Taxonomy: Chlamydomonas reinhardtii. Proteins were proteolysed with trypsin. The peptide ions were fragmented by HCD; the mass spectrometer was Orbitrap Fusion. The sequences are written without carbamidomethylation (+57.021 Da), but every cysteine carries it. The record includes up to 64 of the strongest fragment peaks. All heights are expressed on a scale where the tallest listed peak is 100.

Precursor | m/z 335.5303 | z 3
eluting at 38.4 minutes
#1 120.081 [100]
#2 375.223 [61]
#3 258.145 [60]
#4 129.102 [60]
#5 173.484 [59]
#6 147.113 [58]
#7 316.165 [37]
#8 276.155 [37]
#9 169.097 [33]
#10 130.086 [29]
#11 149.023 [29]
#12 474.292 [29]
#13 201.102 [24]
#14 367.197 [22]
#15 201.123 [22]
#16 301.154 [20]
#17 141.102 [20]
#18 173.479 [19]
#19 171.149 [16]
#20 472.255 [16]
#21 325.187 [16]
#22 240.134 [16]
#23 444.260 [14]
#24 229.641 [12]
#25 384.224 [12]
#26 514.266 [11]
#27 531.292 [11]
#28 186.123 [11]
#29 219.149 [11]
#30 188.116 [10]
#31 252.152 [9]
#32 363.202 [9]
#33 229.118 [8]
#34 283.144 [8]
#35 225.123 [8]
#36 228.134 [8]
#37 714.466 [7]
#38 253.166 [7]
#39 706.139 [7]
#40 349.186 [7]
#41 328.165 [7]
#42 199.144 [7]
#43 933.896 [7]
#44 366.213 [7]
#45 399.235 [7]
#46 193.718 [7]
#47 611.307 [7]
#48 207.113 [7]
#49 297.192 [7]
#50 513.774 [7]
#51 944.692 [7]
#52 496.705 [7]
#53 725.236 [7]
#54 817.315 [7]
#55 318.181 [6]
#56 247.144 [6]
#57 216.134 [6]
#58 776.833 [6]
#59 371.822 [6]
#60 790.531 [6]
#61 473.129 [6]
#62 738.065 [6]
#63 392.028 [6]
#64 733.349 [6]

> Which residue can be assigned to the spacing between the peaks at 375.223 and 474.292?
A difference of 99.069 is observed; it matches valine (V), residue mass 99.068.

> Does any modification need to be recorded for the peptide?
No, nothing to report.

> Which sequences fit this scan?
SKPAFVVEK
Estimated probability: 99%

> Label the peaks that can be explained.
120.081,imm(F)
129.102,y(1)-H2O
130.086,y(1)-NH3
141.102,int(PA-CO)
147.113,y(1)
169.097,int(PA)
171.149,int(VV-CO)
188.116,y(3)^2
199.144,int(VV)
201.123,int(VE-CO)
216.134,b(2)
219.149,int(FV-CO)
229.118,int(VE)
247.144,int(FV)
258.145,y(2)-H2O
276.155,y(2)
297.192,int(KPA)
316.165,int(PAF)
318.181,int(AFV)
366.213,b(4)-H2O
367.197,b(4)-NH3
375.223,y(3)
384.224,b(4)
444.260,int(KPAF)
474.292,y(4)
514.266,b(5)-NH3
531.292,b(5)

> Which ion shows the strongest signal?
The peak at m/z 120.081 is imm(F): the immonium ion of phenylalanine.

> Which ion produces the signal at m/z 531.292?
Identity of m/z 531.292: b(5) - the first 5 residues (SKPAF), charge 1+.